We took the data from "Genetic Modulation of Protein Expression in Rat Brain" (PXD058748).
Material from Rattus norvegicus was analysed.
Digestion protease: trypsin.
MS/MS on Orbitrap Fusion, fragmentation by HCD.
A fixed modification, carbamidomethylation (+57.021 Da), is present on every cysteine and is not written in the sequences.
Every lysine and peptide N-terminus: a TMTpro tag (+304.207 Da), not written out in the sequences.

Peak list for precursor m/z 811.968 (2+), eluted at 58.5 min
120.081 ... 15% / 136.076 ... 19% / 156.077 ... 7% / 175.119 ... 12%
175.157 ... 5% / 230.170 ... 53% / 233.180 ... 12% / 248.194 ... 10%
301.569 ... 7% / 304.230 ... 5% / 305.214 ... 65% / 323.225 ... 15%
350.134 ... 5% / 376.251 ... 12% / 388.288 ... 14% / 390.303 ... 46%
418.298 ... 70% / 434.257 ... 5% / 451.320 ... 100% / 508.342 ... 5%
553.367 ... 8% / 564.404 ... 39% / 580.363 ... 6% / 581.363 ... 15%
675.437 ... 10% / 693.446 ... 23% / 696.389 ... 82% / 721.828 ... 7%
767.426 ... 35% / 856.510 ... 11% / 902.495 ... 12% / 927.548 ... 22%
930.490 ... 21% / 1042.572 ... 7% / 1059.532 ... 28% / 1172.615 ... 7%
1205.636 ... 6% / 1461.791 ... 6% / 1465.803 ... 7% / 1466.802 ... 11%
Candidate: LYDAYELK
ID confidence: secure, 99%
Modified residues: only the fixed ones
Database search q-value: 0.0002
Protein match: Annexin A5 (Anxa5, P14668)
Residues: 88-95
Measured neutral mass: 1621.921 Da
Order taken from the database: none
Annotated peaks: y1 = 451.320, y2 = 564.404, y3 = 693.446, y4 = 856.510, y5 = 927.548, y6 = 1042.572, y7 = 1205.636, b1 = 418.298, b2 = 581.363, b3 = 696.389, b4 = 767.426, b5 = 930.490, b6 = 1059.532, b7 = 1172.615, y3-H2O = 675.437, a1 = 390.303, a2 = 553.367, a5 = 902.495, int(YDA) = 350.134, immonium Y = 136.076, cleaved tag = 305.214